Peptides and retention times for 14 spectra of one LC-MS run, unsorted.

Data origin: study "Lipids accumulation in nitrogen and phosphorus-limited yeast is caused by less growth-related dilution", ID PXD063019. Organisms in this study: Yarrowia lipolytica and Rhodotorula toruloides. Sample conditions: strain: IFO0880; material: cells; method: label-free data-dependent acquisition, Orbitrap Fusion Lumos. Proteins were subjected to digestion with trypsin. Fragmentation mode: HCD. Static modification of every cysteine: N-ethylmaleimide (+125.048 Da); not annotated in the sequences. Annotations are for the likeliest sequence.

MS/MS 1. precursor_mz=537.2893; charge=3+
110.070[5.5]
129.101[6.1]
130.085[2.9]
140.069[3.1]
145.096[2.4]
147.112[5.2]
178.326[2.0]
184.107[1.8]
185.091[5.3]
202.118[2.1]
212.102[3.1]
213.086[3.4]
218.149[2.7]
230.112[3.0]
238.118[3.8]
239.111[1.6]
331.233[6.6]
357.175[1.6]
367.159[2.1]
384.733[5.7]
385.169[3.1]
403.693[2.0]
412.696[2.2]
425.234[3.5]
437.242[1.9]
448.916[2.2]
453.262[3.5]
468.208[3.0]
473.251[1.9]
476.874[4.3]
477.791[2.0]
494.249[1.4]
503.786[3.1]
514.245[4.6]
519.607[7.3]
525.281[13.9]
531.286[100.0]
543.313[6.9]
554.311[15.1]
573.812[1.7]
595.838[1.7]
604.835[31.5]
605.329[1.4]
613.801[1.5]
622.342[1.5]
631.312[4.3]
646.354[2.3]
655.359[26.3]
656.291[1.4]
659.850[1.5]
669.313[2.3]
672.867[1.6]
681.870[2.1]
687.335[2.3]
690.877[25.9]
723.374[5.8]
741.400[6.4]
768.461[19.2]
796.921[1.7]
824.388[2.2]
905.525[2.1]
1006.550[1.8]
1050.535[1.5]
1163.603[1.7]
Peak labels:
y1	147.112
y2	218.149
y3	331.233
y5	543.313
y7	768.461
y7^2+	384.733
y8	905.525
y8^2+	453.262
y9^2+	503.786
y10^2+	554.311
y11^2+	604.835
y12^2+	655.359
y12^3+	437.242
y13^2+	690.877
y14^2+	741.400
b2	230.112
y1-H2O	129.101
y1-NH3	130.085
y12-H2O^2+	646.354
y13-H2O^2+	681.870
b2-H2O	212.102
b2-NH3	213.086
b4-NH3	385.169
b7-H2O	687.335
b8-H2O	824.388
b8-H2O^2+	412.696
b12-H2O^2+	631.312
b14-H2O^2+	723.374
a2	202.118
prec-H2O^3+	531.286
TH internal	239.111
imm(H)	110.070
ID: QTATTTTHPKPDLAK
Probability: 99%
Eluted at 18.0 min

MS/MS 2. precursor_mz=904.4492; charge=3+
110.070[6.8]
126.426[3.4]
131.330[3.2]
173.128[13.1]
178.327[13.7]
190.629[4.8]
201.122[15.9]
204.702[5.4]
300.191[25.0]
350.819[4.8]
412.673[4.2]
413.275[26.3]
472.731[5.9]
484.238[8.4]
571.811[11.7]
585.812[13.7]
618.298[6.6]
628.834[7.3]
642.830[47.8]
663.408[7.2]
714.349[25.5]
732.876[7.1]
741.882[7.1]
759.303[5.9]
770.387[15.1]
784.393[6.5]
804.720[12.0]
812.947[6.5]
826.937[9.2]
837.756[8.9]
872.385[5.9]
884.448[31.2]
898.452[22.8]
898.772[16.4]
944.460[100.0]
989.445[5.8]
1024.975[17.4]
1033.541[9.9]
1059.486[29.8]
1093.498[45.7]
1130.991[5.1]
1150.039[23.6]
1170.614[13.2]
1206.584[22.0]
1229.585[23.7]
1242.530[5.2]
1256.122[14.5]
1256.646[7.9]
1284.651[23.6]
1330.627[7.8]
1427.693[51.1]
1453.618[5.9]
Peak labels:
y4	618.298
y7	944.460
y7^2+	472.731
y8	1059.486
y10	1229.585
y11	1330.627
y12	1427.693
y12^2+	714.349
y16^2+	989.445
y17^2+	1024.975
y18^2+	1093.498
y19^2+	1150.039
y20^2+	1206.584
y20^3+	804.720
y21^2+	1256.122
b2	201.122
b3	300.191
b4	413.275
b6	663.408
b9	1033.541
b10	1170.614
b10^2+	585.812
b11	1284.651
b11^2+	642.830
b13^2+	741.882
b14^2+	770.387
b15^2+	826.937
b16^2+	884.448
b13-H2O^2+	732.876
a2	173.128
prec-H2O^3+	898.452
prec-NH3^3+	898.772
PTGID internal	484.238
imm(H)	110.070
ID: SIVLLHACAHNPTGIDPTQEQWR
Probability: 99%
Eluted at 67.6 min

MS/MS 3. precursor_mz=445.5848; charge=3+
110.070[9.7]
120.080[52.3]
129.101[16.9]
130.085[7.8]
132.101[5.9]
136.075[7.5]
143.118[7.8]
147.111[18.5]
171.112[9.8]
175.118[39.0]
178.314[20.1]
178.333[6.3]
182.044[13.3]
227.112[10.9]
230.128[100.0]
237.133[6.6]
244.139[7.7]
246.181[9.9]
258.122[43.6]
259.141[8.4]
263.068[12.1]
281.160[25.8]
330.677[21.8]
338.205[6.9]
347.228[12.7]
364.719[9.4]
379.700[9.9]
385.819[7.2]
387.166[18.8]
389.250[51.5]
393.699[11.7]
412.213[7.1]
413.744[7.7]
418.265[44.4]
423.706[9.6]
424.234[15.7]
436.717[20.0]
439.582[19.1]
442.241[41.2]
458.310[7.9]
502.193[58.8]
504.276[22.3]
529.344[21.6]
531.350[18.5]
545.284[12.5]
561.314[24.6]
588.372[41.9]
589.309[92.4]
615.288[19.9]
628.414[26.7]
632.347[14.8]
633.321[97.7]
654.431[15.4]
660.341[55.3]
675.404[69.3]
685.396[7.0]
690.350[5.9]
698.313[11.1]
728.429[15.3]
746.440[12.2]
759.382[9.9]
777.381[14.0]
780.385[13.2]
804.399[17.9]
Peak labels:
y1	147.111
y2	246.181
y3	347.228
y4	418.265
y5	531.350
y6	588.372
y7	675.404
y7^2+	338.205
y8	746.440
b2	244.139
b4	442.241
b5	589.309
b6	660.341
b6^2+	330.677
b8	804.399
b11^2+	545.284
y1-H2O	129.101
y1-NH3	130.085
y8-H2O	728.429
y8-H2O^2+	364.719
b2-NH3	227.112
b4-H2O	424.234
b8-H2O^2+	393.699
a5	561.314
a6	632.347
prec-H2O^3+	439.582
GI-CO internal	143.118
GI internal	171.112
imm(F)	120.080
ID: SRPTFASGIATVK
Probability: 99%
Eluted at 40.5 min

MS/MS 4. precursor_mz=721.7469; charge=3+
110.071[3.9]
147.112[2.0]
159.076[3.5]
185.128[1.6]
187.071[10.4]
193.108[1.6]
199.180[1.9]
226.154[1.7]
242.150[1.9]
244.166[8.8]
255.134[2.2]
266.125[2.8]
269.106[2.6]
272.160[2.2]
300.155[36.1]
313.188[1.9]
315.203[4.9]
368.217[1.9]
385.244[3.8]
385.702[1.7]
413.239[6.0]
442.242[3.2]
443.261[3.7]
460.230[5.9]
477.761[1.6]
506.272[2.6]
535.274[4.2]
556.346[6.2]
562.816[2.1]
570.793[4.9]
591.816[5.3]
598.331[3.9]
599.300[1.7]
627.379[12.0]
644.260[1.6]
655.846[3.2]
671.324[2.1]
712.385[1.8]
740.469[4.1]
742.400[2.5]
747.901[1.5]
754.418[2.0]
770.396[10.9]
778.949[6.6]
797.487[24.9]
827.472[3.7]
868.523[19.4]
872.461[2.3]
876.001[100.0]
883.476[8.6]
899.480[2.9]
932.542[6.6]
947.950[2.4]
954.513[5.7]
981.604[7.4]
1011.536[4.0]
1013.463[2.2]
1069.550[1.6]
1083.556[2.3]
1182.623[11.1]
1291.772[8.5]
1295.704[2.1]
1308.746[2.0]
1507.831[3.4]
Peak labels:
y1	147.112
y2	244.166
y3	315.203
y4	443.261
y5	556.346
y6	627.379
y7	740.469
y8	797.487
y9	868.523
y10	981.604
y14	1291.772
y16^2+	778.949
y17^2+	827.472
y18^2+	876.001
y19^2+	932.542
b2	187.071
b3	300.155
b4	413.239
b8	872.461
b11	1083.556
b12	1182.623
b12^2+	591.816
b13	1295.704
b15^2+	712.385
y2-H2O	226.154
a2	159.076
a3	272.160
a4	385.244
LA internal	185.128
LQ internal	242.150
HQ internal	266.125
ALQ internal	313.188
PPHQ internal	460.230
imm(H)	110.071
ID: GELLPPHQPGGVLAGLALQAPK
Probability: 99%
Eluted at 76.0 min

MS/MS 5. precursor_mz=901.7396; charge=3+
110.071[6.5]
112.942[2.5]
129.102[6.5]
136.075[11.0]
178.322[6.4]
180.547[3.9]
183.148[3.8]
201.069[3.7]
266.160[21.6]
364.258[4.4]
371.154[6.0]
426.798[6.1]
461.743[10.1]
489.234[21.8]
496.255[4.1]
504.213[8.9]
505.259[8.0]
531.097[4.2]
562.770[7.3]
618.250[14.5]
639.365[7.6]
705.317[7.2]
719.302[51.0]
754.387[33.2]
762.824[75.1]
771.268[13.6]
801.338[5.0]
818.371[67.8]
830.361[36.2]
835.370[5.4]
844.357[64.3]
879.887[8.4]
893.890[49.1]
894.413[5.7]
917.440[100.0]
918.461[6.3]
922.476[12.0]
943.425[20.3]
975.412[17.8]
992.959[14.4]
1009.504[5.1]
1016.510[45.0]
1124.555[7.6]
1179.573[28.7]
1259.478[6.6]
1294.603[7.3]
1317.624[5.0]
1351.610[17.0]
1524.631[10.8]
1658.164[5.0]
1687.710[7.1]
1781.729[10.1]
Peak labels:
y3	504.213
y4	618.250
y5	719.302
y6	818.371
y7	917.440
y8	1016.510
y9	1179.573
y10	1294.603
y11	1351.610
y14	1781.729
y16^2+	975.412
b2	266.160
b5	639.365
b6	754.387
b8	922.476
b8^2+	461.743
b9	1009.504
b9^2+	505.259
b10^2+	562.770
b12^2+	705.317
b13	1524.631
b13^2+	762.824
b14	1687.710
b14^2+	844.357
b15^2+	893.890
b16^2+	943.425
b17^2+	992.959
y1-H2O	129.102
y6-NH3	801.338
b9-H2O^2+	496.255
DPAS internal	371.154
PIYD internal	489.234
imm(H)	110.071
imm(Y)	136.075
ID: HKPIYDPASDCGDYVVVTNCEK
Probability: 99%
Eluted at 62.7 min

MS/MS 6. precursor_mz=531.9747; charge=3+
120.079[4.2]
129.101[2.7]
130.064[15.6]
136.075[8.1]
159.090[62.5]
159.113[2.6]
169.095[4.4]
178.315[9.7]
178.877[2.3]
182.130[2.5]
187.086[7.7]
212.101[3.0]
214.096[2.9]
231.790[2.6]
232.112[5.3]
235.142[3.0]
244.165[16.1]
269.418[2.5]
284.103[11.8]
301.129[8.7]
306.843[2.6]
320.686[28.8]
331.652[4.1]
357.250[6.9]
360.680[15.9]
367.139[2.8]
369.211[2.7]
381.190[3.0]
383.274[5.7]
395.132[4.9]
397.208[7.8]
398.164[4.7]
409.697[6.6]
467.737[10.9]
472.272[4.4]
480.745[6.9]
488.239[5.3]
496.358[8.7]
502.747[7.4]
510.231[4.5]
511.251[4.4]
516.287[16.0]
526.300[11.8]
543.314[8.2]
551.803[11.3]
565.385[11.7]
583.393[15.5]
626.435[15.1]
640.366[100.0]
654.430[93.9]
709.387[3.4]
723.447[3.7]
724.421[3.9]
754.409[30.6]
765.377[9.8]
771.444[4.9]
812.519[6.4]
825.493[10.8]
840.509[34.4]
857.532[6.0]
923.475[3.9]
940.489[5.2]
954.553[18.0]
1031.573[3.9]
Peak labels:
y2	244.165
y3	357.250
y4	472.272
y5	543.314
y6	640.366
y6^2+	320.686
y7	754.409
y8	940.489
b3	383.274
b4	496.358
b5	583.393
b6	654.430
b7	840.509
b8	954.553
b9^2+	526.300
y1-H2O	129.101
b5-H2O	565.385
a6	626.435
a7	812.519
PA internal	169.095
NP internal	212.101
WN internal	301.129
PADL internal	397.208
NPAD internal	398.164
imm(W)	159.090
ID: RIILSAWNPADLPK
Probability: 99%
Eluted at 69.2 min

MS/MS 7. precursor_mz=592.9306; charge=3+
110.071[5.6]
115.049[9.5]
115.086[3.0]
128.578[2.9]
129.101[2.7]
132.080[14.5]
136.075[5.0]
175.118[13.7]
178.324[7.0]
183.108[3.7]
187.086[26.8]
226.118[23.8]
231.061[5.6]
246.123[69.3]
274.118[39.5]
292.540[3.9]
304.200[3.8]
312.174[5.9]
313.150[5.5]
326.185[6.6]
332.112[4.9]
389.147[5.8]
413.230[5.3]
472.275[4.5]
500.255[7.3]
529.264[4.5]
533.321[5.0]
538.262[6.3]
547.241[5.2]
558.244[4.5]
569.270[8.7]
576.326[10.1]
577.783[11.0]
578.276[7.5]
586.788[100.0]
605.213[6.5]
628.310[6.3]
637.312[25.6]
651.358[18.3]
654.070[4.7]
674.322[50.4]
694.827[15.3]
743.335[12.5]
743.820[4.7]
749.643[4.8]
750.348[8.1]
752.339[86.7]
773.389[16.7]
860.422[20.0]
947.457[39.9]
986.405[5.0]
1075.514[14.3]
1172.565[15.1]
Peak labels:
y1	175.118
y2	312.174
y3	413.230
y4	500.255
y6	674.322
y7	773.389
y8	860.422
y9	947.457
y10	1075.514
y10^2+	538.262
y11	1172.565
y11^2+	586.788
y12^2+	637.312
y13^2+	694.827
y14^2+	752.339
b2	274.118
b3	389.147
b5	605.213
y5-H2O	569.270
y10-H2O^2+	529.264
y11-H2O^2+	577.783
y11-NH3^2+	578.276
y12-H2O^2+	628.310
y14-H2O^2+	743.335
y14-NH3^2+	743.820
a2	246.123
PQ internal	226.118
DD internal	231.061
PQS internal	313.150
imm(H)	110.071
ID: SWDDTPQSSVSSSTHR
Probability: 99%
Eluted at 30.7 min

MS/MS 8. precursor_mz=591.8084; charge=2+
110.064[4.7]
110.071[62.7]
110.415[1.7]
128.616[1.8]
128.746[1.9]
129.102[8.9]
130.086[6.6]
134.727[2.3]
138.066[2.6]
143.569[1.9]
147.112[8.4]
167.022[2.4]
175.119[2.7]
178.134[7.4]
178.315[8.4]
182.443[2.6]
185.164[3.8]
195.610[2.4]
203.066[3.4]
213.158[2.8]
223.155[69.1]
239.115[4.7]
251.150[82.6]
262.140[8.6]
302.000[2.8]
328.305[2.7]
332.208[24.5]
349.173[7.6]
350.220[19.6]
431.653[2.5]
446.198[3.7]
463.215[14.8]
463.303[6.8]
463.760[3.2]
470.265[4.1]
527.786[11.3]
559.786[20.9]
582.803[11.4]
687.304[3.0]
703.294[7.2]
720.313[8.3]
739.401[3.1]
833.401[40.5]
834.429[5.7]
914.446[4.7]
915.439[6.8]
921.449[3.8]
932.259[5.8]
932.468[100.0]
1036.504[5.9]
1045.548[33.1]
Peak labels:
y1	147.112
y2	262.140
y3	349.173
y4	463.215
y6	720.313
y7	833.401
y8	932.468
y9	1045.548
b2	251.150
b3	350.220
b4	463.303
b9	1036.504
y1-H2O	129.102
y1-NH3	130.086
y6-NH3	703.294
y8-NH3	915.439
b3-H2O	332.208
a2	223.155
prec-H2O^2+	582.803
LV-CO internal	185.164
SD internal	203.066
LV internal	213.158
imm(H)	110.071
ID: HLVLQENSDK
Probability: 99%
Eluted at 23.6 min

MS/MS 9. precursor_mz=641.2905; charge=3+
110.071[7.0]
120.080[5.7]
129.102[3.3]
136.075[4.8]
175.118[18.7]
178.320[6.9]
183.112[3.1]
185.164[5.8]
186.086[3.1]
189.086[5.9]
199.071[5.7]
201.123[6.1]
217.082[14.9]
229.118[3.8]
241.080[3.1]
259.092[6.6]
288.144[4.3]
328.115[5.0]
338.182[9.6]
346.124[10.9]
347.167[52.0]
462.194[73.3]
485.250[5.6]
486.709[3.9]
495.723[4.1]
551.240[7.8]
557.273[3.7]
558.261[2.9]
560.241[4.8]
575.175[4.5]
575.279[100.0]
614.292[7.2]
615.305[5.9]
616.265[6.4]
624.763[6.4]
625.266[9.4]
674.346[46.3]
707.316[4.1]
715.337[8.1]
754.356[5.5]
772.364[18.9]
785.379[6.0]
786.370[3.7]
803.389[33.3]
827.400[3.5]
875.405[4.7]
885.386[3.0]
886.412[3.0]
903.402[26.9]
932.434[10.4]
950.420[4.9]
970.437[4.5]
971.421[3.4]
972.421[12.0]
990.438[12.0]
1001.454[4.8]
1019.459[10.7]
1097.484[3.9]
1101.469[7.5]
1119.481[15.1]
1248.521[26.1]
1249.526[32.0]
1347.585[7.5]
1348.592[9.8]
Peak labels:
y1	175.118
y3	347.167
y4	462.194
y5	575.279
y5^2+	288.144
y6	674.346
y7	803.389
y8	932.434
y9	1019.459
b2	201.123
b3	338.182
b4	485.250
b5	614.292
b6	715.337
b7	772.364
b8	903.402
b9	990.438
b9^2+	495.723
b10	1119.481
b10^2+	560.241
b11	1248.521
b11^2+	624.763
b12	1347.585
y5-H2O	557.273
y7-H2O	785.379
y9-H2O	1001.454
b2-H2O	183.112
b7-H2O	754.356
b8-H2O	885.386
b9-H2O	972.421
b10-H2O	1101.469
b10-H2O^2+	551.240
a8	875.405
SE-CO internal	189.086
SE-H2O internal	199.071
SE internal	217.082
EV internal	229.118
EE-H2O internal	241.080
EE internal	259.092
SEE-H2O internal	328.115
SEE internal	346.124
imm(H)	110.071
imm(F)	120.080
b11^2+ isotope	625.266
b11 isotope	1249.526
b12 isotope	1348.592
ID: VTHFETGMSEEVIDGDR
Probability: 99%
Eluted at 49.3 min

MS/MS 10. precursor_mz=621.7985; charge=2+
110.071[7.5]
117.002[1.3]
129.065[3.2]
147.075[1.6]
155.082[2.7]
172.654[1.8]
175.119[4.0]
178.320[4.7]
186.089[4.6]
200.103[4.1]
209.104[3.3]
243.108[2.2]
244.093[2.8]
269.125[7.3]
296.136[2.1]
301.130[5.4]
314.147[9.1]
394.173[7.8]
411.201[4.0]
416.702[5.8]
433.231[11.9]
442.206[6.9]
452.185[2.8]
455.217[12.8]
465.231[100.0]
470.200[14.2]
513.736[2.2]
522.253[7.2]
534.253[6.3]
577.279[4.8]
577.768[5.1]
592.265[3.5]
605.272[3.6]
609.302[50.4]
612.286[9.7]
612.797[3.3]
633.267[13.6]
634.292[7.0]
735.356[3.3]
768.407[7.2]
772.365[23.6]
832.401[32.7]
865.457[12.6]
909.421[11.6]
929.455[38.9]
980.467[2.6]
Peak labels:
y1	175.119
y5	577.279
y7	735.356
y8	832.401
y8^2+	416.702
y9	929.455
y9^2+	465.231
y10^2+	522.253
b2	129.065
b3	200.103
b4	314.147
b5	411.201
b7	609.302
y8-CH4SO	768.407
y9-CH4SO	865.457
y9-CH4SO^2+	433.231
y10-NH3^2+	513.736
y12-NH3^2+	577.768
b4-H2O	296.136
b5-NH3	394.173
prec-H2O^2+	612.797
GP internal	155.082
AN internal	186.089
GAN internal	243.108
ID: AGANPPTGPASM[Oxidation]R
Probability: 99%
Likely co-fragmented peptide: SSSAHYPSYSR, charge 2, m/z 621.28; its peaks: b5 470.200, b6 633.267, y6 772.365, y7 909.421, y8 980.467
Eluted at 18.8 min

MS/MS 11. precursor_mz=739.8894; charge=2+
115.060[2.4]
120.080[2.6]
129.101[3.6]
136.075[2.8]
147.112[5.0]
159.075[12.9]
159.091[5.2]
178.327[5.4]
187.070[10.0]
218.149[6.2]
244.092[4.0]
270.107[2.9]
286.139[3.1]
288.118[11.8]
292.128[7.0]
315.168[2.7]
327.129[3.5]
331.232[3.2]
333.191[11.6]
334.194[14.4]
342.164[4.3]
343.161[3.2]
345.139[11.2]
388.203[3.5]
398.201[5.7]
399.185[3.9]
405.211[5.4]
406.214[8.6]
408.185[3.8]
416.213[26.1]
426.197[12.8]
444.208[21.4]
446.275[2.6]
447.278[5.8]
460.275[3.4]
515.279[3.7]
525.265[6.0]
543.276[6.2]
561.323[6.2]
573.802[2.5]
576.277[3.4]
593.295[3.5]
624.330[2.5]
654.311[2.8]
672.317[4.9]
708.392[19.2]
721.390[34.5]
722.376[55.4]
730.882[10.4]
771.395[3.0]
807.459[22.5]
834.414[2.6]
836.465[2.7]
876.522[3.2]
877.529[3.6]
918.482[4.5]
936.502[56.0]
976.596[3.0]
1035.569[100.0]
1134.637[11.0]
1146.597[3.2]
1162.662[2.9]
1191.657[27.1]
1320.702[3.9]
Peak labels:
y1	147.112
y2	218.149
y3	331.232
y4	460.275
y5	561.323
y6	708.392
y7	807.459
y8	936.502
y9	1035.569
y10	1134.637
y11	1191.657
y12	1320.702
b2	159.075
b3	288.118
b4	345.139
b5	444.208
b6	543.276
b7	672.317
y1-H2O	129.101
b3-H2O	270.107
b4-H2O	327.129
b5-H2O	426.197
b6-H2O	525.265
b7-H2O	654.311
a5	416.213
a6	515.279
prec-H2O^2+	730.882
GE internal	187.070
GEG internal	244.092
EGV internal	286.139
GEGV internal	343.161
imm(F)	120.080
ID: TGEGVVEVFTEIAK
Probability: 99%
Eluted at 82.2 min

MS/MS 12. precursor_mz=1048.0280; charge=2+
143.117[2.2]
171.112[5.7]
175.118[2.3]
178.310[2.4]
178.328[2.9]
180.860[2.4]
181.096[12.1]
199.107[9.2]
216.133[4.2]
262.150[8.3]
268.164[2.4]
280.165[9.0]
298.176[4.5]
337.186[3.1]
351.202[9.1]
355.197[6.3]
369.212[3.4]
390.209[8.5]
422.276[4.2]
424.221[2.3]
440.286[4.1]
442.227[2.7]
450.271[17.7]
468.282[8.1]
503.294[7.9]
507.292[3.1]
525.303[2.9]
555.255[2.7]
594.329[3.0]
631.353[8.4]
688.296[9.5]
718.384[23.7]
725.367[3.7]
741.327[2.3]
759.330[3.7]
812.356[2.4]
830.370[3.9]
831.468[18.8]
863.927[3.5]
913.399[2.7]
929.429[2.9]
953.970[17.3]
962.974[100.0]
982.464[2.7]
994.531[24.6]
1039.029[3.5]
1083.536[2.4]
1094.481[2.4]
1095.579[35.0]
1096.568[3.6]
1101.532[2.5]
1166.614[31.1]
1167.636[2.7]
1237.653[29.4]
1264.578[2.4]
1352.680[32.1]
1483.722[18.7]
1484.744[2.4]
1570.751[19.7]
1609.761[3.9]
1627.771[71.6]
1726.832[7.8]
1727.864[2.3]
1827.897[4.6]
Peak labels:
y1	175.118
y2	262.150
y3	390.209
y4	503.294
y5	631.353
y6	718.384
y7	831.468
y8	994.531
y9	1095.579
y10	1166.614
y11	1237.653
y12	1352.680
y13	1483.722
y14	1570.751
y15	1627.771
y16	1726.832
y16^2+	863.927
y17	1827.897
y18^2+	962.974
b2	171.112
b3	268.164
b4	369.212
b5	468.282
b6	525.303
b10	929.429
b12	1101.532
b13	1264.578
y15-H2O	1609.761
y18-H2O^2+	953.970
b4-H2O	351.202
b5-H2O	450.271
b6-H2O	507.292
b7-H2O	594.329
b8-H2O	725.367
b11-H2O	982.464
a2	143.117
a5	440.286
prec-H2O^2+	1039.029
PT-H2O internal	181.096
PT internal	199.107
PTV-H2O internal	280.165
PTV internal	298.176
PTVG internal	355.197
PTVGS internal	442.227
ID: GLPTVGSMDAATYLSQLQSR
Probability: 99%
Eluted at 81.6 min

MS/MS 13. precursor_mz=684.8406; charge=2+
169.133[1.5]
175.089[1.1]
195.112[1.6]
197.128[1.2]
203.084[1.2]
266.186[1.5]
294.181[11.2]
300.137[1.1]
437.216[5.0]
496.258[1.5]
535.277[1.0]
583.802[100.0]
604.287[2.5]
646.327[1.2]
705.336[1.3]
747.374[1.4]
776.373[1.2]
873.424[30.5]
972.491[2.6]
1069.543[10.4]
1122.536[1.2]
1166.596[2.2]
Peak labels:
y5	604.287
y6	705.336
y7	776.373
y8	873.424
y8^2+	437.216
y9	972.491
y10	1069.543
y10^2+	535.277
y11	1166.596
y11^2+	583.802
b2	203.084
b3	300.137
b5	496.258
a2	175.089
PV-CO internal	169.133
PP internal	195.112
PV internal	197.128
PPV internal	294.181
ID: MAPPVPATPMNSR
Probability: 99%
Eluted at 48.2 min

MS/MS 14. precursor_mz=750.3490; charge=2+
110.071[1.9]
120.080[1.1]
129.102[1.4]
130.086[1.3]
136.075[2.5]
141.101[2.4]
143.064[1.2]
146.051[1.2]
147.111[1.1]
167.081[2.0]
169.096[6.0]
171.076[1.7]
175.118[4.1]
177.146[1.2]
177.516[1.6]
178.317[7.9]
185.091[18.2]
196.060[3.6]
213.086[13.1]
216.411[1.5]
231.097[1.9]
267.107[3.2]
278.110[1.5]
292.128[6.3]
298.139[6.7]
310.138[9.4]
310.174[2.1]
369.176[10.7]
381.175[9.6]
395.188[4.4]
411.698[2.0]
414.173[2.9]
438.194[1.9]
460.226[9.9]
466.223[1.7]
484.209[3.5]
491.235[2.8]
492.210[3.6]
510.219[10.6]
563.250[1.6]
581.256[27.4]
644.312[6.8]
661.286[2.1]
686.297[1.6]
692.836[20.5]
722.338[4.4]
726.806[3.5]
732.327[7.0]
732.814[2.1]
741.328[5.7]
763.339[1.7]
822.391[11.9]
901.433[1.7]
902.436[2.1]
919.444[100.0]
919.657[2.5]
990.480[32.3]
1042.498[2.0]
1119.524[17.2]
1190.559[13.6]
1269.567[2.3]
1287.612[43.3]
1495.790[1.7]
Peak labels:
y1	175.118
y4	491.235
y7	822.391
y7^2+	411.698
y8	919.444
y8^2+	460.226
y9	990.480
y10	1119.524
y11	1190.559
y12	1287.612
y12^2+	644.312
y13^2+	692.836
b2	213.086
b3	310.138
b4	381.175
b5	510.219
b6	581.256
b3-H2O	292.128
b5-H2O	492.210
b6-H2O	563.250
a2	185.091
PA-CO internal	141.101
PA internal	169.096
PAE internal	298.139
PAEA internal	369.176
PPAE internal	395.188
imm(Y)	136.075
ID: DPPAEAPPAYGMQR
Probability: 99%
Eluted at 39.8 min